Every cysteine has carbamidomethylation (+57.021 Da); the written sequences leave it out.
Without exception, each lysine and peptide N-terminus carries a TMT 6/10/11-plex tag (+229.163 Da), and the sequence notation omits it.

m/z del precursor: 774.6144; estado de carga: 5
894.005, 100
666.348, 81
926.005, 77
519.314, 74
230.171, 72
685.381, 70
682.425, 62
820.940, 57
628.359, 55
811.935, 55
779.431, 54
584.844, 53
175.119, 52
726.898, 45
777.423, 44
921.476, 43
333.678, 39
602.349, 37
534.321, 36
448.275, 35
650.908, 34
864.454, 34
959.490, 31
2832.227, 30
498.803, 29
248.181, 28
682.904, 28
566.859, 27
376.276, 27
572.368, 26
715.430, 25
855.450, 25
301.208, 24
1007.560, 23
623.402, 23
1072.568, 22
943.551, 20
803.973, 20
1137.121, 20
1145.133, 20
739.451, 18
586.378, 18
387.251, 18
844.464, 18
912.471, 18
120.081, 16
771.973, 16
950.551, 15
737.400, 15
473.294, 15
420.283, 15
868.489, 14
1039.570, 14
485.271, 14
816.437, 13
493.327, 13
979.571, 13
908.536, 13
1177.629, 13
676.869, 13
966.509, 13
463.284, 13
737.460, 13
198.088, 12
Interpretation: AFAM(+15.99)IIDKLEEDINSSM(+15.99)TNSTAASRPPVTLR, 90%
Modified residues: oxidation on M4 and oxidation on M17; Monoisotopic mass: 3868.0116 Da; Mass error: +6.2 ppm; Share of listed intensity explained: 55%; Bond coverage: 19 of 30; Source protein: Poly(rC)-binding protein 1 (PCBP1, Q15365); Residues: 71-101; Species: Homo sapiens; Observed mass: 3868.036 Da; Order taken from the database: I6-K8, I13-N14, S15-T18, S24-R25, P26-L30
Matched peaks: y1 175.119; y6 682.425; y8++ 463.284; y9++ 498.803; y10++ 534.321; y11++ 584.844; y12++ 628.359; y13++ 685.381; b1 301.208; b2 448.275; b3 519.314; b4 666.348; b5 779.431; b8++ 682.904; b9++ 739.451; b10++ 803.973; b11++ 868.489; b12++ 926.005; b14++ 1039.570; y8-NH3 908.536; y9-NH3 979.571; y13-NH3++ 676.869; y14-H2O++ 726.898; b4-CH4SO 602.349; b5-CH4SO 715.430; b7-CH4SO 943.551; a2 420.283; DK internal 473.294; IDK internal 586.378; Imm-F 120.081; cleaved tag 230.171

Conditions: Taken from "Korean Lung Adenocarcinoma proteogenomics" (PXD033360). organism=Homo sapiens. Conditions of this sample: material: lung tissue; clinical group: never-smoker lung adenocarcinoma without EGFR or ALK alteration; extract: tryptic peptides, high-pH reversed-phase fraction, global proteome; fraction: 22. Digestion of the proteins employed trypsin. Precursors were fragmented using HCD; instrument: Q Exactive.